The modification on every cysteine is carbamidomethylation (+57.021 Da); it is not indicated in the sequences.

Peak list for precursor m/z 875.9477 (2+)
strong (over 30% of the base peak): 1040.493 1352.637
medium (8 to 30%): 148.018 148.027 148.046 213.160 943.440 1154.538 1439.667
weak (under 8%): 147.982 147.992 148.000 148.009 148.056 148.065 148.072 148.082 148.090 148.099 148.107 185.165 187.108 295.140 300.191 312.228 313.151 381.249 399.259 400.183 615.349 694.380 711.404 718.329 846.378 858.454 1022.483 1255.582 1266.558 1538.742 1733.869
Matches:
1. VLVSPTNPPGATSSCQK[Label:13C(6)15N(2)] - 99%
Mods: a heavy SILAC label on K17
Formula: C67[13C]6H123N19[15N]2O26S
Calculated mass: 1749.8811 Da
Mass error: -0.1 ppm
Share of listed intensity explained: 79%
Bond coverage: 8 of 16
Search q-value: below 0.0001
Species: Homo sapiens
Observed mass: 1749.881 Da
Labelled peaks:
m/z 185.165: a2
m/z 187.108: internal VS
m/z 213.160: b2
m/z 295.140: internal PTN-H2O
m/z 300.191: internal LVS
m/z 312.228: b3
m/z 313.151: internal PTN
m/z 381.249: b4-H2O
m/z 399.259: b4
m/z 400.183: internal SPTN
m/z 694.380: b7-NH3
m/z 711.404: b7
m/z 718.329: y6
m/z 943.440: y9
m/z 1022.483: y10-H2O
m/z 1040.493: y10
m/z 1154.538: y11
m/z 1255.582: y12
m/z 1352.637: y13
m/z 1439.667: y14
m/z 1538.742: y15

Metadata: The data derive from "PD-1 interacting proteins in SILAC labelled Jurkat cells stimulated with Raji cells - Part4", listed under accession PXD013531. Sample organism: Homo sapiens. Protein digestion was performed with trypsin. Measured on Orbitrap Fusion Lumos. Fragments with a clear isotope pattern were recalculated as singly charged ions.